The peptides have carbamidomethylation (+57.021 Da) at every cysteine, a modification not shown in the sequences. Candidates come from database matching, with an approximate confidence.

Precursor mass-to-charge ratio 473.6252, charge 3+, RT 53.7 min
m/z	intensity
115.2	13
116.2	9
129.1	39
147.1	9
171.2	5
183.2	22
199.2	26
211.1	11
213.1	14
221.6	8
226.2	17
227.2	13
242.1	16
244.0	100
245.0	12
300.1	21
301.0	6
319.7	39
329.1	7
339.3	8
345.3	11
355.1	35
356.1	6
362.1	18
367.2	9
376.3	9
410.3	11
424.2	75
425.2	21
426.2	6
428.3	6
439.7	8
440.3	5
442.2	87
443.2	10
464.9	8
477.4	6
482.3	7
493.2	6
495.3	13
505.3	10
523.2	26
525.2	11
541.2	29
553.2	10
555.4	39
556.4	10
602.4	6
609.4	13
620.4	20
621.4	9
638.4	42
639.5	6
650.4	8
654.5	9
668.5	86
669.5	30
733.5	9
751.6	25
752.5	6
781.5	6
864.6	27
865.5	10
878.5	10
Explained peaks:
147.1 y1+ +K
244.0 y2+ +P
345.3 y3+ +T
442.2 y4+ +P
221.6 y4++
555.4 y5+ +I
668.5 y6+ +L
781.5 y7+ +I
878.5 y8+ +P
242.1 b2+ +LK
329.1 b3+ +S
541.2 b5+ +PD
638.4 b6+ +P
319.7 b6++
751.6 b7+ +I
376.3 b7++
864.6 b8+ +L
129.1 y1-H2O+
226.2 y2-H2O+
620.4 b6-H2O+
733.5 b7-H2O+
443.2 y4+ iso1
556.4 y5+ iso1
621.4 b6-H2O+ iso1
639.5 b6+ iso1
669.5 y6+ iso1
752.5 b7+ iso1
865.5 b8+ iso1
Sequence: LKSPDPILIPTPK
Est. probability: 99%
Modified residues: none
Chemical formula: C67H115N15O18
Monoisotopic mass: 1417.8545 Da
Precursor error: -0.5 ppm
Matched intensity: 59%
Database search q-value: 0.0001
Observed mass: 1417.854 Da
Residues whose order the peaks leave open: L1-K2, P4-D5

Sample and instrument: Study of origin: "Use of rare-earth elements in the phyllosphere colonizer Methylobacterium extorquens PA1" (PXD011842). Taxonomy: Methylorubrum extorquens PA1. Proteolysis: trypsin. MS/MS on Orbitrap Fusion, fragmentation by HCD. Fragment masses are of low resolution, good to about 0.5 m/z.